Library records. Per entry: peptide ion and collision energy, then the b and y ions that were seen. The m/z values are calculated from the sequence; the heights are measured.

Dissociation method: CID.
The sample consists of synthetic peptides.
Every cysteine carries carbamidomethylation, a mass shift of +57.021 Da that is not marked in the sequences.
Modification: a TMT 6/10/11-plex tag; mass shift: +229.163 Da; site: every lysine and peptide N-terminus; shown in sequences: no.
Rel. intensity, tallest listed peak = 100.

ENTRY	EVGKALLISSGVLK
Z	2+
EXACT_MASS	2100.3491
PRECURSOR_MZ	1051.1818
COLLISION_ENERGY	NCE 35
359.21(8) (b1)
376.28(27) (y1)
458.28(7) (b2)
489.36(26) (y2)
515.30(3) (b3)
585.39(8) (b7^2)
588.43(5) (y3)
641.93(8) (b8^2)
645.45(16) (y4)
685.44(3) (b9^2)
728.96(2) (b10^2)
732.48(21) (y5)
757.47(16) (b11^2)
794.03(6) (y11^2)
807.01(21) (b12^2)
819.51(70) (y6)
822.54(20) (y12^2)
863.55(15) (b13^2)
872.56(100) (b4)
932.60(42) (y7)
943.60(36) (b5)
1045.68(2) (y8)
1056.68(24) (b6)
1158.77(21) (y9)
1169.77(53) (b7)
1229.80(31) (y10)
1282.85(56) (b8)
1369.88(15) (b9)
1456.91(8) (b10)
1513.94(9) (b11)
1587.06(5) (y11)
1613.00(28) (b12)
1644.08(17) (y12)
1726.09(28) (b13)
1743.15(11) (y13)
END

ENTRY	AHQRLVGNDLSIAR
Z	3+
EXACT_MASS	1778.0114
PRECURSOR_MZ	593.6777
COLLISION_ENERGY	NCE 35
175.12(4) (y1)
246.16(1) (y2)
283.67(2) (b3^2)
301.21(5) (b1)
359.24(1) (y3)
361.72(13) (b4^2)
394.72(1) (y7^2)
418.26(3) (b5^2)
438.27(10) (b2)
446.27(7) (y4)
467.79(6) (b6^2)
472.76(1) (y9^2)
496.30(2) (b7^2)
529.30(2) (y10^2)
553.33(12) (b8^2)
559.36(49) (y5)
566.32(9) (b3)
607.35(2) (y11^2)
610.84(100) (b9^2)
667.38(11) (b10^2)
671.38(4) (y12^2)
674.38(4) (y6)
710.90(32) (b11^2)
722.43(2) (b4)
739.91(13) (y13^2)
767.44(20) (b12^2)
788.43(5) (y7)
802.96(34) (b13^2)
845.45(15) (y8)
944.52(6) (y9)
1057.60(6) (y10)
END

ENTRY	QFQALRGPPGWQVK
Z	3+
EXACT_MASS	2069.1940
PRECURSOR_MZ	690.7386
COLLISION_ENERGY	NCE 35
358.23(43) (b1)
376.28(74) (y1)
472.28(13) (y6^2)
475.34(48) (y2)
487.29(91) (b6^2)
505.30(17) (b2)
515.80(26) (b7^2)
520.81(35) (y7^2)
549.32(13) (y8^2)
564.33(13) (b8^2)
603.40(52) (y3)
612.86(9) (b9^2)
627.37(26) (y9^2)
633.36(35) (b3)
641.37(26) (b10^2)
683.91(4) (y10^2)
704.39(39) (b4)
719.43(35) (y11^2)
734.41(26) (b11^2)
783.46(48) (y12^2)
789.48(22) (y4)
798.44(78) (b12^2)
817.48(39) (b5)
846.50(22) (y5)
847.97(35) (b13^2)
856.99(100) (y13^2)
943.56(39) (y6)
973.58(17) (b6)
1030.60(9) (b7)
1040.61(30) (y7)
1097.63(48) (y8)
1224.71(9) (b9)
END

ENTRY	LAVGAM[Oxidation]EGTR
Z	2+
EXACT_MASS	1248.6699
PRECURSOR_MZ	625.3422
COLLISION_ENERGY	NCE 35
333.19(100) (y3)
343.25(86) (b1)
414.29(86) (b2)
513.36(86) (b3)
570.38(29) (b4)
641.42(43) (b5)
737.32(57) (y7)
788.45(29) (b6)
836.39(43) (y8)
907.43(71) (y9)
917.50(71) (b7)
1075.57(14) (b9)
END

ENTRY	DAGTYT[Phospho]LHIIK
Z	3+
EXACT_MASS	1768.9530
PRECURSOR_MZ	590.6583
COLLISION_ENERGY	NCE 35
345.20(14) (b1)
370.26(39) (y4^2)
376.28(46) (y1)
416.23(2) (b2)
426.80(20) (y5^2)
473.26(2) (b3)
489.36(100) (y2)
517.30(3) (y6^2)
574.30(8) (b4)
584.77(5) (b8^2)
602.44(62) (y3)
641.31(25) (b9^2)
649.36(12) (y8^2)
677.87(2) (y9^2)
697.85(6) (b10^2)
713.39(8) (y10^2)
737.37(5) (b5)
739.50(10) (y4)
1031.46(3) (b7)
END

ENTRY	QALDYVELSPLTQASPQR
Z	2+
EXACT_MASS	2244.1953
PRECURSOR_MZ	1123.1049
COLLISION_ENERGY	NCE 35
358.23(15) (b1)
400.23(4) (y3)
429.27(14) (b2)
487.26(5) (y4)
542.35(19) (b3)
542.79(2) (y10^2)
558.30(6) (y5)
657.38(100) (b4)
686.36(6) (y6)
787.41(10) (y7)
794.92(3) (y14^2)
820.44(38) (b5)
900.49(2) (y8)
919.51(40) (b6)
997.54(58) (y9)
1048.55(52) (b7)
1084.57(54) (y10)
1161.64(34) (b8)
1197.66(34) (y11)
1248.67(36) (b9)
1326.70(43) (y12)
1425.77(28) (y13)
1458.80(4) (b11)
1559.85(2) (b12)
1588.83(86) (y14)
1687.91(3) (b13)
1703.86(24) (y15)
1758.95(8) (b14)
1816.94(13) (y16)
1845.98(7) (b15)
1887.98(16) (y17)
END

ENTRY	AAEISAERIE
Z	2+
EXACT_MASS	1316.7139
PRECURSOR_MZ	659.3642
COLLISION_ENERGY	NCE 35
261.14(2) (y2)
417.25(13) (y3)
501.29(2) (b3)
529.30(87) (b8^2)
546.29(5) (y4)
585.84(100) (b9^2)
614.37(28) (b4)
617.33(10) (y5)
701.40(10) (b5)
704.36(24) (y6)
772.44(14) (b6)
901.48(23) (b7)
1057.58(1) (b8)
END

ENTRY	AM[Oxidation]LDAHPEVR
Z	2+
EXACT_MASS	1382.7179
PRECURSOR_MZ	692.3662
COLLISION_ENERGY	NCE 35
274.19(33) (y2)
301.21(6) (b1)
448.24(6) (b2)
491.25(6) (b7^2)
500.28(17) (y4)
555.78(6) (b8^2)
561.33(11) (b3)
605.31(11) (b9^2)
637.34(8) (y5)
676.35(72) (b4)
708.38(100) (y6)
747.39(8) (b5)
823.41(6) (y7)
884.45(17) (b6)
936.49(6) (y8)
1083.53(3) (y9)
1110.55(33) (b8)
1209.61(8) (b9)
END